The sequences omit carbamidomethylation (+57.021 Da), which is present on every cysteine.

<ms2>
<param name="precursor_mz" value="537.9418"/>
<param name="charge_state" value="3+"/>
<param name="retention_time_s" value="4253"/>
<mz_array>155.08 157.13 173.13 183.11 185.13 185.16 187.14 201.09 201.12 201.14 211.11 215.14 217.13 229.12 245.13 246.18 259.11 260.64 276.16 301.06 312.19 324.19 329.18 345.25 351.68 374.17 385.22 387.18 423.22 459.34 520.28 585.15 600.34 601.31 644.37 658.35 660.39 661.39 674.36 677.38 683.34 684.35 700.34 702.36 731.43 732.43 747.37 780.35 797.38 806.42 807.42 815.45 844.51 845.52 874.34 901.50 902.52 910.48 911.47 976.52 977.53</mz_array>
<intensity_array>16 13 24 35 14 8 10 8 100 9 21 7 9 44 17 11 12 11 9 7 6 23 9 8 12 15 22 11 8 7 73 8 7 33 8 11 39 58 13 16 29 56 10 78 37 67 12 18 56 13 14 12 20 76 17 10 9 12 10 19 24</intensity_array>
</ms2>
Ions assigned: 276.16 -> y2 +EK | 423.22 -> y3 +F | 520.28 -> y4 +P | 260.64 -> y4^2 | 683.34 -> y5 +Y | 797.38 -> y6 +N | 910.48 -> y7 +I | 601.31 -> b5 | 702.36 -> b6 +T | 351.68 -> b6^2 | 815.45 -> b7 +I | 780.35 -> y6-17 | 684.35 -> b6-18 | 911.47 -> b8-18 | 674.36 -> a6 | 329.18 -> internal-TIN
Best match: FREPATINYPFEK (high)
Modifications: none | Molecular formula: C76H110N18O21 | Precursor error: -3.5 ppm | Matched intensity: 32% | Bonds covered: 7 of 12 | Specificity: one end was not made by the enzyme | Order taken from the database: F1-A5, E12-K13

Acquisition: The sample was prepared from Cricetulus griseus. Proteolysis: trypsin. Fragmentation: HCD; instrument: Orbitrap Eclipse.